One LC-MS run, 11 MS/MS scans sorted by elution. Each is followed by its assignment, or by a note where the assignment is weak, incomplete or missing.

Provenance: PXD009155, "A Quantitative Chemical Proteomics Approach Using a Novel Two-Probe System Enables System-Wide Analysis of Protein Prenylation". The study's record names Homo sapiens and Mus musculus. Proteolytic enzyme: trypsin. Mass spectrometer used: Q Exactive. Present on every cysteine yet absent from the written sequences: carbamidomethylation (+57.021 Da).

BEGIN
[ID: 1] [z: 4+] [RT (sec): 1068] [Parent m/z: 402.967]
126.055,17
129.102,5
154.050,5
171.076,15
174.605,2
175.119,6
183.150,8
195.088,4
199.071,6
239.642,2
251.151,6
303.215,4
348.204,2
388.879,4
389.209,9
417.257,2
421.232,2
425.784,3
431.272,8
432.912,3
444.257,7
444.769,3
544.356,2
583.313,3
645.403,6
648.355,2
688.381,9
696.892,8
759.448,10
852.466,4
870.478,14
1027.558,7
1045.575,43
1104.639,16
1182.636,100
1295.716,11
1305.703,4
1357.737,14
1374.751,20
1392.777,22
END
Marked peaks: [(175.119, "y(1)"), (431.272, "y(3)"), (544.356, "y(4)"), (645.403, "y(5)"), (759.448, "y(6)"), (444.257, "y(7)++"), (1045.575, "y(9)"), (1182.636, "y(10)"), (1295.716, "y(11)"), (648.355, "y(11)++"), (1392.777, "y(12)"), (696.892, "y(12)++"), (870.478, "y(7)-NH3"), (1027.558, "y(9)-H2O"), (583.313, "y(10)-NH3++"), (1374.751, "y(12)-H2O"), (688.381, "y(12)-NH3++"), (199.071, "b(2)-H2O"), (195.088, "internal-HG"), (251.151, "internal-LH"), (348.204, "internal-PLH")]
Match: ESPLHGTQNTINK[Methyl]R (moderate, 65%)

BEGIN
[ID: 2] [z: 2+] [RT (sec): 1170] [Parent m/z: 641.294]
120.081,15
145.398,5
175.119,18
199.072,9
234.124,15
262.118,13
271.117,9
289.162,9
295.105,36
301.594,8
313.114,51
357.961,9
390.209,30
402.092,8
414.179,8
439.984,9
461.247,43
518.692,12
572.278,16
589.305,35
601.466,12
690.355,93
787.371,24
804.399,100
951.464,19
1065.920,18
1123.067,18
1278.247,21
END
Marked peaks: [(175.119, "y(1)"), (289.162, "y(2)"), (390.209, "y(3)"), (461.247, "y(4)"), (589.305, "y(5)"), (690.355, "y(6)"), (804.399, "y(7)"), (951.464, "y(8)"), (572.278, "y(5)-NH3"), (787.371, "y(7)-NH3"), (199.072, "b(2)-H2O"), (313.114, "b(3)-H2O"), (234.124, "internal-NF-CO"), (262.118, "internal-NF"), (120.081, "imm(F)")]
Match: ESNFNTQATNR (very high, 99%)

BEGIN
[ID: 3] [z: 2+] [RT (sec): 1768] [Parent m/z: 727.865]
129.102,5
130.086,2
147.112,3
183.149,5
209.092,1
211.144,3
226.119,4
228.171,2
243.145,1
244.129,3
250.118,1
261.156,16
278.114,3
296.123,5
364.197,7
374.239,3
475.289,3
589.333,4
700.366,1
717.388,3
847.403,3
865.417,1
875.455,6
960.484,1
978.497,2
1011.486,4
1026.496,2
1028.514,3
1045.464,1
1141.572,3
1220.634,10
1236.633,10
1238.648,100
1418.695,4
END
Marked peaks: [(147.112, "y(1)"), (261.156, "y(2)"), (374.239, "y(3)"), (475.289, "y(4)"), (589.333, "y(5)"), (717.388, "y(6)"), (875.455, "y(8)"), (1028.514, "y(9)"), (1238.648, "y(11)"), (129.102, "y(1)-H2O"), (130.086, "y(1)-NH3"), (243.145, "y(2)-H2O"), (244.129, "y(2)-NH3"), (700.366, "y(6)-NH3"), (1011.486, "y(9)-NH3"), (1220.634, "y(11)-H2O"), (296.123, "b(3)-H2O"), (183.149, "internal-PL-CO"), (211.144, "internal-PL"), (364.197, "internal-PLH[Oxidation]")]
Match: ESPLH[Oxidation]GTQNTINK (moderate, 75%)

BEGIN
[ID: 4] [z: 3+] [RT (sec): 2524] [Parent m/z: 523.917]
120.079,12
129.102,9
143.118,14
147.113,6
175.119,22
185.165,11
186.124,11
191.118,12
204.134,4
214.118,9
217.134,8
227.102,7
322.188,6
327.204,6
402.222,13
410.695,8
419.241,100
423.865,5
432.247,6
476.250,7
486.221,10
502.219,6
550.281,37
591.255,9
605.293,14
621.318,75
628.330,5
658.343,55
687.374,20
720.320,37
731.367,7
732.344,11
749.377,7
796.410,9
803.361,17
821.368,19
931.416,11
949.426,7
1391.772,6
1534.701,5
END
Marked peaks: none
Match: unknown

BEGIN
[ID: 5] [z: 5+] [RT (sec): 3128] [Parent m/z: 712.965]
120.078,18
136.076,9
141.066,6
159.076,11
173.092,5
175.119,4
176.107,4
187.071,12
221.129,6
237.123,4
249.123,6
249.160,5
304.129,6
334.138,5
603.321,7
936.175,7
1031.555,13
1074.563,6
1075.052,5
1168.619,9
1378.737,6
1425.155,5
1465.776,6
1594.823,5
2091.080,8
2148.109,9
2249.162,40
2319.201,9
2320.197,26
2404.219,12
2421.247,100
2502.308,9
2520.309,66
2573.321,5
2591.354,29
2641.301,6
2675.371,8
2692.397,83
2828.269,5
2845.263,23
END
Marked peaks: [(175.119, "y(1)"), (1031.555, "y(9)"), (1168.619, "y(10)"), (1465.776, "y(13)"), (1594.823, "y(14)"), (2148.109, "y(19)"), (1074.563, "y(19)++"), (2249.162, "y(20)"), (2320.197, "y(21)"), (2421.247, "y(22)"), (2520.309, "y(23)"), (2591.354, "y(24)"), (2692.397, "y(25)"), (187.071, "b(2)"), (334.138, "b(3)"), (2404.219, "y(22)-NH3"), (2502.308, "y(23)-H2O"), (2573.321, "y(24)-H2O"), (2675.371, "y(25)-NH3"), (159.076, "a(2)"), (173.092, "internal-TA"), (221.129, "internal-FT-CO"), (249.123, "internal-FT"), (136.076, "imm(Y)")]
Match: GEFTGTYITAVTATS[Dehydrated]NEIKESPLHGTQNTINKR (very low, 20%) or GEFTGTYITAVTATSNE[Dehydrated]IKESPLHGTQNTINKR (very low, 15%)

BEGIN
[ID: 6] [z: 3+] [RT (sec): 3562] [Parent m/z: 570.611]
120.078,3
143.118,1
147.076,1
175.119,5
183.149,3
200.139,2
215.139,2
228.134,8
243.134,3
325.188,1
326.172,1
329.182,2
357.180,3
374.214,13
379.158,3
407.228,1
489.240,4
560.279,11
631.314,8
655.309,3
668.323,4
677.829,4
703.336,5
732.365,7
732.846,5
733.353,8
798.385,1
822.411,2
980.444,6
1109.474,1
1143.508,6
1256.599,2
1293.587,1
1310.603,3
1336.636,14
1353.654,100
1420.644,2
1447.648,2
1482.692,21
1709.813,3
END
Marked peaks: none
Match: unknown

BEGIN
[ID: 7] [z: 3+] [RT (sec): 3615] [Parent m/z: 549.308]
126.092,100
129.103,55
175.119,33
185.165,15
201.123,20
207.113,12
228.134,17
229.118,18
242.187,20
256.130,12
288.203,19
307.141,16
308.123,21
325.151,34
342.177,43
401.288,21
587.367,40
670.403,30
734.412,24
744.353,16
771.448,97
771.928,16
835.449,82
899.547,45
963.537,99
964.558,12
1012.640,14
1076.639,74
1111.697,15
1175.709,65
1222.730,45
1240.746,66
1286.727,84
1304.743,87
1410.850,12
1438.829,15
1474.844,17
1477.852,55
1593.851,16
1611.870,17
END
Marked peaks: [(175.119, "y(1)"), (288.203, "y(2)"), (401.288, "y(3)"), (587.367, "y(4)"), (835.449, "y(6)"), (963.537, "y(7)"), (1076.639, "y(8)"), (1175.709, "y(9)"), (1304.743, "y(10)"), (1474.844, "y(11)"), (342.177, "b(3)"), (670.403, "y(5)-CH4SO"), (771.448, "y(6)-CH4SO"), (899.547, "y(7)-CH4SO"), (1111.697, "y(9)-CH4SO"), (1240.746, "y(10)-CH4SO"), (1286.727, "y(10)-H2O"), (1410.850, "y(11)-CH4SO"), (325.151, "b(3)-NH3"), (201.123, "internal-EV-CO"), (228.134, "internal-GK[Acetyl]"), (229.118, "internal-EV"), (242.187, "internal-LK"), (126.092, "imm(K(ac)-NH3)")]
Match: NGK[Acetyl]EVLKTM[Oxidation]WLLR (high, 85%)

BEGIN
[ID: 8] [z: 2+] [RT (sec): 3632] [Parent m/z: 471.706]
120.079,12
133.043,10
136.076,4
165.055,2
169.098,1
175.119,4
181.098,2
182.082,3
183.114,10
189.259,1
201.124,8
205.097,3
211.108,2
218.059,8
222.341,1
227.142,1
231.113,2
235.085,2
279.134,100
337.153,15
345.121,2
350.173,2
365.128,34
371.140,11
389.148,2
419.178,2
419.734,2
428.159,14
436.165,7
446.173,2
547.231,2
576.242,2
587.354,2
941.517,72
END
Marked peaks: [(182.082, "y(1)"), (279.134, "y(2)"), (350.173, "y(3)"), (389.148, "b(3)"), (446.173, "b(4)"), (211.108, "b(2)-H2O"), (371.140, "b(3)-H2O"), (428.159, "b(4)-H2O"), (201.124, "a(2)"), (169.098, "internal-AP"), (205.097, "internal-GF"), (218.059, "internal-CG"), (365.128, "internal-CGF"), (436.165, "internal-CGFA"), (120.079, "imm(F)"), (133.043, "imm(C(cam))"), (136.076, "imm(Y)")]
Match: EVCGFAPY (very high, 99%)

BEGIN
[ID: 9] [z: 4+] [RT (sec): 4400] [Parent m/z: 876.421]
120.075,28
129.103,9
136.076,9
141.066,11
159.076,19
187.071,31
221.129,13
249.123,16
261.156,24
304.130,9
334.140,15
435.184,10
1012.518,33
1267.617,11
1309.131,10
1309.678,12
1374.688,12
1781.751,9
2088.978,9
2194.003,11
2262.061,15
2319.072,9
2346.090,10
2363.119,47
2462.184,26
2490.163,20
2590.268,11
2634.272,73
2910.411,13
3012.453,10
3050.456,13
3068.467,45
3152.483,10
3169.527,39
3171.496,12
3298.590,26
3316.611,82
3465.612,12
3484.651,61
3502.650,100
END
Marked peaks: [(261.156, "y(2)"), (1012.518, "y(9)"), (1309.678, "y(12)"), (2910.411, "y(26)"), (3068.467, "y(28)"), (3169.527, "y(29)"), (3316.611, "y(30)"), (187.071, "b(2)"), (334.140, "b(3)"), (435.184, "b(4)"), (2194.003, "b(20)"), (129.103, "y(1)-H2O"), (3050.456, "y(28)-H2O"), (3152.483, "y(29)-NH3"), (3298.590, "y(30)-H2O"), (159.076, "a(2)"), (221.129, "internal-FT-CO"), (249.123, "internal-FT"), (136.076, "imm(Y)")]
Match: GEFTGTY[Phospho]ITAVTATSNEIKESPLHGTQNTINK (very low, 25%) or GEFTGT[Phospho]YITAVTATSNEIKESPLHGTQNTINK (very low, 10%) or GEFTGTYITAVTATS[Phospho]NEIKESPLHGTQNTINK (very low, 10%) or GEFTGTYIT[Phospho]AVTATSNEIKESPLHGTQNTINK (very low, 5%)

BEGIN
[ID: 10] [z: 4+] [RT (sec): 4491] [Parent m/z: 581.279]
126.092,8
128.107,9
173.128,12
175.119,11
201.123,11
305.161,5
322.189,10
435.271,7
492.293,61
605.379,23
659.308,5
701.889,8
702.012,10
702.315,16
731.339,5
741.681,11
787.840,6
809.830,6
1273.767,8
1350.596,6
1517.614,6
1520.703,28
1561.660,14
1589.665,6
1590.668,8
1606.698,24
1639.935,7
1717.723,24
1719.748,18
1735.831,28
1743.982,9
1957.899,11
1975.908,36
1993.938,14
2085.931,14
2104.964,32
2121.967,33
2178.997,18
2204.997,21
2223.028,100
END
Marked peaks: none
Match: no peptide assigned

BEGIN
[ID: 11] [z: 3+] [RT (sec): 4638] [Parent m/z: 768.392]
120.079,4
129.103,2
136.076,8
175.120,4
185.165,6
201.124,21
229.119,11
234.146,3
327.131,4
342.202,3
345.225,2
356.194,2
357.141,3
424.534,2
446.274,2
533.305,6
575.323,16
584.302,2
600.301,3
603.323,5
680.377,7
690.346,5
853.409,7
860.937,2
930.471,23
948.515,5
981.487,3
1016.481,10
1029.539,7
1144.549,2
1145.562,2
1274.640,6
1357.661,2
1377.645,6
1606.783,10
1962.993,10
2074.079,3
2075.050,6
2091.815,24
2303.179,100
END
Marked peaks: [(175.120, "y(1)"), (446.274, "y(4)"), (533.305, "y(5)"), (680.377, "y(6)"), (930.471, "y(8)"), (1029.539, "y(9)"), (1377.645, "y(12)"), (1606.783, "y(14)"), (981.487, "y(17)++"), (2075.050, "y(18)"), (229.119, "b(2)"), (342.202, "b(3)"), (584.302, "b(5)"), (1274.640, "b(11)"), (201.124, "a(2)"), (2303.179, "precursor"), (356.194, "internal-LNQ"), (120.079, "imm(F)"), (136.076, "imm(Y)")]
Match: DILNQITKPNDVYSFSLASR + a sodium ion in place of a proton (+21.982 Da) (site open) (high, 90%)